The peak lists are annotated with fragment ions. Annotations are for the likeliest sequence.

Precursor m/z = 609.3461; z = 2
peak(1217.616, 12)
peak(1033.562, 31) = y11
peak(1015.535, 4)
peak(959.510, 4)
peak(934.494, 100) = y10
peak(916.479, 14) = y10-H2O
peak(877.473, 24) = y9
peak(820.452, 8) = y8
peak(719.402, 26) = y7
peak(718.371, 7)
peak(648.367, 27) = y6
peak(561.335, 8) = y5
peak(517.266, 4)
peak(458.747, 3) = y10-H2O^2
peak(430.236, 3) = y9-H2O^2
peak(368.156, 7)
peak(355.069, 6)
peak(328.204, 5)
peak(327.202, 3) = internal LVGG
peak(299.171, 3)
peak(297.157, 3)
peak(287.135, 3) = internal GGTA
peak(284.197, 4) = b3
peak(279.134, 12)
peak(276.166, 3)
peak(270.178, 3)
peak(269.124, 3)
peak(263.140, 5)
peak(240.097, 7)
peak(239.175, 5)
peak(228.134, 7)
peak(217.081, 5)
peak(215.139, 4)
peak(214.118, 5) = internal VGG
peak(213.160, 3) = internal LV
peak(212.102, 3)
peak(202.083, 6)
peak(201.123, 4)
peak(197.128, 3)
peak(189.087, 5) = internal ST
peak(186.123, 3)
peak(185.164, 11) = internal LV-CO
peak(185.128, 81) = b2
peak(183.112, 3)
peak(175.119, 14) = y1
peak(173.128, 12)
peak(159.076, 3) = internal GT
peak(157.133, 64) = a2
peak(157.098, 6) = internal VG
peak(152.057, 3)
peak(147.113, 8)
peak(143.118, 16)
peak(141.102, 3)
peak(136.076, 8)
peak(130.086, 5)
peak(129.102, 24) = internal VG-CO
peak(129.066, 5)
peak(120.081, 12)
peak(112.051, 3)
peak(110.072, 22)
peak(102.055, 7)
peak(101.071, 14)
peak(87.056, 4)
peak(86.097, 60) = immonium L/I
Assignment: ALVGGTASTSVVR 0.99
Mods: none
Mass error: +0.1 ppm
Bonds covered: 8 of 12
Source protein: Antigen peptide transporter 2 (Tap2, P36371)
Neutral mass: 1216.678 Da
Residues whose order the peaks leave open: A1-L2, T9-V12

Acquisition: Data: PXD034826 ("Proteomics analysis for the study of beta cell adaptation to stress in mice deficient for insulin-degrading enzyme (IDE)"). The material is from Mus musculus. Protein cleavage by trypsin. These spectra were measured on timsTOF. These are deconvoluted peaks, so an ion of higher charge, the precursor included, can appear at its 1+ m/z.